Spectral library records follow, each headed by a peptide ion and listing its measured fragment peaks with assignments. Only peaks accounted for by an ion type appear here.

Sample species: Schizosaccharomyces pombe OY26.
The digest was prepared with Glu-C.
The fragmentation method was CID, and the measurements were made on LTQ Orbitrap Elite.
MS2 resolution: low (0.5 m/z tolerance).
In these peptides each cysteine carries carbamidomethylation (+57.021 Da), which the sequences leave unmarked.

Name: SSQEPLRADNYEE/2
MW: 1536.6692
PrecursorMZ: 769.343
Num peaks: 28
259.0 25 y2-H2O
277.2 8 y2
414.0 8 b4-H2O
432.0 27 b4
440.2 13 y3
536.1 8 y4-H2O
631.3 46 b11 2+
642.2 12 b6
682.5 12 y11 2+
695.9 77 b12 2+
740.3 8 y6
798.3 45 b7
869.3 28 b8
896.3 37 y7
897.5 8 y7 iso1
984.4 41 b9
985.6 16 b9 iso1
1088.4 14 y9-H2O
1089.4 26 y9-NH3
1090.5 7 y9-NH3 iso1
1098.4 47 b10
1099.4 21 b10 iso1
1106.4 100 y9
1107.4 46 y9 iso1
1235.5 14 y10
1236.6 11 y10 iso1
1261.5 60 b11
1262.6 45 b11 iso1
Reliability: almost certain, 99%

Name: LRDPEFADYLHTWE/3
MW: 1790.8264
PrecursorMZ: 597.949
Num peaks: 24
334.2 4 y2
415.4 17 b7 2+
424.7 3 y6 2+
435.2 2 y3
472.9 10 b8 2+
572.2 9 y4
611.3 15 b5
612.3 4 b5 iso1
667.3 3 y5-H2O
679.6 10 b11 2+
685.3 16 y5
686.3 5 y5 iso1
758.4 12 b6
759.4 3 b6 iso1
814.2 24 b13-H2O 2+ or b13-NH3 2+
823.4 100 b13 2+
829.4 5 b7
848.4 9 y6
849.4 4 y6 iso1
944.4 5 b8
963.4 11 y7
964.4 5 y7 iso1
1034.4 3 y8
1035.4 2 y8 iso1
Reliability: almost certain, 99%